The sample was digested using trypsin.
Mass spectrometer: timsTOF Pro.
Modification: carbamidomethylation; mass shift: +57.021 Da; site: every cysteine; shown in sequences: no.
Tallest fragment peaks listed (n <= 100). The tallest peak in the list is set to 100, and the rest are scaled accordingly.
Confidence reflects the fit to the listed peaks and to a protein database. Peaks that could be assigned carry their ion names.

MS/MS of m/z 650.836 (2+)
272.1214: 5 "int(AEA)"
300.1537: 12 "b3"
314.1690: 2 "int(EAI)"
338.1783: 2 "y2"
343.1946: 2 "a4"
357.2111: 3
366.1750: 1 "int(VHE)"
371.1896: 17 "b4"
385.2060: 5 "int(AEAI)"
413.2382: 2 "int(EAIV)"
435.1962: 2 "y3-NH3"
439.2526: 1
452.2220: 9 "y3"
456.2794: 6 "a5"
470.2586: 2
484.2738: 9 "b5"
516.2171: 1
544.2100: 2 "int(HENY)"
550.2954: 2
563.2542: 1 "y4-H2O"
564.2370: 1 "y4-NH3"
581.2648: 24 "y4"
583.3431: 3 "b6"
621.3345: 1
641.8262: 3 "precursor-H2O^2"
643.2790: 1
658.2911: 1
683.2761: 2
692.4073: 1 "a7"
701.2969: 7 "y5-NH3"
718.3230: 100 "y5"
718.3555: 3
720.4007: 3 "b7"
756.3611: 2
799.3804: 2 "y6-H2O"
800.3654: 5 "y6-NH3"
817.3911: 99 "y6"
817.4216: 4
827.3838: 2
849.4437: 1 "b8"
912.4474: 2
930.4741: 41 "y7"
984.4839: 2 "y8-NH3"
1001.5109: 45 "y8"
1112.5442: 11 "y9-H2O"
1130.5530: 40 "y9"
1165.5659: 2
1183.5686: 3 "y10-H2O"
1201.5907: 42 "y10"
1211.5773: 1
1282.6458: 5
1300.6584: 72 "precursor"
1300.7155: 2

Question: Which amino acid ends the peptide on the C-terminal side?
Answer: R = arginine.

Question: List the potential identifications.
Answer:
#1 VAEAIVHENYR | almost certain, 99%